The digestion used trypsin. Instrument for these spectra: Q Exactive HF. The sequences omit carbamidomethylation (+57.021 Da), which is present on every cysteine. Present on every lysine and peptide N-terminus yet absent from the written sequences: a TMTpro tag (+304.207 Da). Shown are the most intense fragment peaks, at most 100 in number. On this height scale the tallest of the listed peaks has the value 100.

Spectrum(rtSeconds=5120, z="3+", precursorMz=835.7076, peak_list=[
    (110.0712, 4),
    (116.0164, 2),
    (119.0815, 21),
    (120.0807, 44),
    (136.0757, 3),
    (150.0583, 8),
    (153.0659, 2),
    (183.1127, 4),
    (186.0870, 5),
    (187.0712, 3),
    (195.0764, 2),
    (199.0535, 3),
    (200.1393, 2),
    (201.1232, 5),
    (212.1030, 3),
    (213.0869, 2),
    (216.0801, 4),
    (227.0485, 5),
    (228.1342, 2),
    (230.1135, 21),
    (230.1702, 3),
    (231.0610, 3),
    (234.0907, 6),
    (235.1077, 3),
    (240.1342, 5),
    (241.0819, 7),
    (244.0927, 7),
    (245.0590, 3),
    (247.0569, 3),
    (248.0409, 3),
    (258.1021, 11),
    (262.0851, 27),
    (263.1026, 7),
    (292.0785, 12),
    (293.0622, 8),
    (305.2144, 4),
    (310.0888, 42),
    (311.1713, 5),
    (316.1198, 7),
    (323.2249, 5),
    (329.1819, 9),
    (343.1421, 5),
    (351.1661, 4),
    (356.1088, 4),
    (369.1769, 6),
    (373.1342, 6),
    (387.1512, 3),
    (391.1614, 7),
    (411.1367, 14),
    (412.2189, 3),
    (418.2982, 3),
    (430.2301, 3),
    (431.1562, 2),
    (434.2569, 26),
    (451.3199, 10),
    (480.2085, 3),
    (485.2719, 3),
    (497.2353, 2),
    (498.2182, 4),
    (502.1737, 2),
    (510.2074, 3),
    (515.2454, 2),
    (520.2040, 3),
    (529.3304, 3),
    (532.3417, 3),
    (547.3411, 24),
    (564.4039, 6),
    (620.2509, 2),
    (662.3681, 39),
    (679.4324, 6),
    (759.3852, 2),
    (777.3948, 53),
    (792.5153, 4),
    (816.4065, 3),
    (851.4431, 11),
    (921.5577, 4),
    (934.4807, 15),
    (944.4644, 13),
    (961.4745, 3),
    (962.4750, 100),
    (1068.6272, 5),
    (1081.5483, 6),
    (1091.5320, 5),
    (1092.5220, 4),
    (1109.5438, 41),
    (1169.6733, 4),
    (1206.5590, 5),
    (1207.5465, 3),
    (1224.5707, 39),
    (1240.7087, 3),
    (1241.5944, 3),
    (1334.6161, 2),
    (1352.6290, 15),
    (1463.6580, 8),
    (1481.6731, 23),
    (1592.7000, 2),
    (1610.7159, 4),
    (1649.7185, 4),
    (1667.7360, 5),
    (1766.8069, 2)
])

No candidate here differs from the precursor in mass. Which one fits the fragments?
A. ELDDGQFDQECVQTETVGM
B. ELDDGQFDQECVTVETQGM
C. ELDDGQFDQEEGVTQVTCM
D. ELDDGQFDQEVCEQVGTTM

Best fit: C

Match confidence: 0.99
Identified fragments:
mz,ion
962.4750,b6
777.3948,b4
120.0807,Imm-F
310.0888,y2
1109.5438,b7
662.3681,b3
1224.5707,b8
262.0851,int TC
434.2569,b1
547.3411,b2
1481.6731,b10
230.1135,int TQ
934.4807,a6
1352.6290,b9
411.1367,y3
944.4644,b6-18
292.0785,y2-18
329.1819,int VTQ
1463.6580,b10-18
150.0583,y1
391.1614,int QFD
244.0927,int DQ
263.1026,int FD
1081.5483,a7
373.1342,int DQE
234.0907,int TC-28
186.0870,int GQ
311.1713,int VTQ-18
201.1232,int VT
1091.5320,b7-18
1667.7360,b12
1206.5590,b8-18
305.2144,whole tag
1610.7159,b11
1092.5220,b7-17
183.1127,int VT-18
1649.7185,b12-18
212.1030,int TQ-18
1207.5465,b8-17
816.4065,b5-18
430.2301,int TQVT
231.0610,int DD
510.2074,y4
520.2040,int FDQE
529.3304,b2-18
187.0712,int EG
387.1512,int QEE
235.1077,int FD-28
759.3852,b4-18
228.1342,int QV
1334.6161,b9-18
1592.7000,b11-18
620.2509,y5-18
1766.8069,b13
200.1393,int QV-28